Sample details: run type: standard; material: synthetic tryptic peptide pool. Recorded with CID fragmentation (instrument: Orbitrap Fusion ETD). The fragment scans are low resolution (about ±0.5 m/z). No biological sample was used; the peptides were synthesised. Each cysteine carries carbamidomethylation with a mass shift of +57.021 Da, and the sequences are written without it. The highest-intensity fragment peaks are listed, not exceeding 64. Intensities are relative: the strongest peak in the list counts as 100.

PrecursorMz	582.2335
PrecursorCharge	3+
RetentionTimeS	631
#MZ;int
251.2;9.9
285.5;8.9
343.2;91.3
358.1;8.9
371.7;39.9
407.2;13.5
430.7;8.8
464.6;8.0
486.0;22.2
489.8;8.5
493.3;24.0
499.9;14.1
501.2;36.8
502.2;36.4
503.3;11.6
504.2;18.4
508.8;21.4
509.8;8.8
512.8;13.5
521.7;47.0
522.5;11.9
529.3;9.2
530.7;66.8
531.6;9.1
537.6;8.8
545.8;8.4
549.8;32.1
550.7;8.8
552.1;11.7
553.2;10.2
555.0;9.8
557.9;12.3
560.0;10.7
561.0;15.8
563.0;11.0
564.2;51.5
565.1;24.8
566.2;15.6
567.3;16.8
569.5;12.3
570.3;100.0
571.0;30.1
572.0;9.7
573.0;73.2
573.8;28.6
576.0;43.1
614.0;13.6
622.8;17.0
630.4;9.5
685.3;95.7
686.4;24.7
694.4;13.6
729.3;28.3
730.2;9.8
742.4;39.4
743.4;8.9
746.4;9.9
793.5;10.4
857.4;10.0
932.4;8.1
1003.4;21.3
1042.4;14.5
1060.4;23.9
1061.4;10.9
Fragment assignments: y3 +SDH at 358.1; y6 +DQQ at 729.3; y7 +Q at 857.4; b9²⁺ at 508.8; b11²⁺ +DQ at 630.4; b12²⁺ +Q at 694.4; b9-H2O²⁺ at 499.9; b12-H2O²⁺ at 685.3; y8²⁺ or y4 at 486.0; y6 13C at 730.2
Rank 1: SSEHSSCLQDQQSDH
Assignment confidence: 0.85
Precursor error: +1.8 ppm
Backbone bonds with an ion: 4 of 14
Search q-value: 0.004
Observed mass: 1743.679 Da